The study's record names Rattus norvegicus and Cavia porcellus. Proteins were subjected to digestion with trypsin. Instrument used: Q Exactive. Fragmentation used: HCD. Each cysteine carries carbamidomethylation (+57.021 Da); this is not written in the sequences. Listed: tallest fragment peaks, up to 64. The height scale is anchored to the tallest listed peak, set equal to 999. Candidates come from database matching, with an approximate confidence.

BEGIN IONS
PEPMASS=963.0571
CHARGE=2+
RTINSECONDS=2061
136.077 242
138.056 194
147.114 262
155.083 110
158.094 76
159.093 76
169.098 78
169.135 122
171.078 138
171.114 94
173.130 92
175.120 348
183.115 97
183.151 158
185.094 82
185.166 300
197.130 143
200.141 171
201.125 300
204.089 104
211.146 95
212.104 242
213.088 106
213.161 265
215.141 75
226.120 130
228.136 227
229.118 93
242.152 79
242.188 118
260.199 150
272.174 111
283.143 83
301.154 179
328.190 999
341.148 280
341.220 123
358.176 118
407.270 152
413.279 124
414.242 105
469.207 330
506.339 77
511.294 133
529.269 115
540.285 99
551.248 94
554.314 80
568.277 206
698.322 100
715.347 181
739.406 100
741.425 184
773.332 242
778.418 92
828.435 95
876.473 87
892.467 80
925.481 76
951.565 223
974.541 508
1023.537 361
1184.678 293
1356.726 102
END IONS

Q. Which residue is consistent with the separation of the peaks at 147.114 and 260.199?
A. Here the gap is 113.085, a match for leucine or isoleucine (L/I) with its residue mass of 113.084.

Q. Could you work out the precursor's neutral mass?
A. With 1.00728 as the proton mass, (m/z − 1.00728) × 2 = 1924.100 Da.

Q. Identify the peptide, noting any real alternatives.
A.
1) LVDIKGDPIPNEQVFIK: firm

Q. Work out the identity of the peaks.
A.
147.114: y1
185.166: a2
213.161: b2
242.188: y2-H2O
260.199: y2
301.154: KGD internal
328.190: b3
341.148: PNE internal
407.270: y3
414.242: DIKG internal
469.207: PNEQ internal
506.339: y4
568.277: PNEQV internal
715.347: PNEQVF internal
741.425: b7
951.565: b9
974.541: y8
1184.678: y10
1356.726: y12

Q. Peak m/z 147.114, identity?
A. The peak at m/z 147.114 comes from y1, that is, the last residue (K), charge 1+.

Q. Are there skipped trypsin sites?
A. The number of missed sites is 1: after K5.

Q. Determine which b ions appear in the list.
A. b2, b3, b7 and b9.

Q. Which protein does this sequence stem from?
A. Murinoglobulin-1 (Mug1, Q03626, Rattus norvegicus), residues 369 to 385; number of other genes with the same peptide: 1.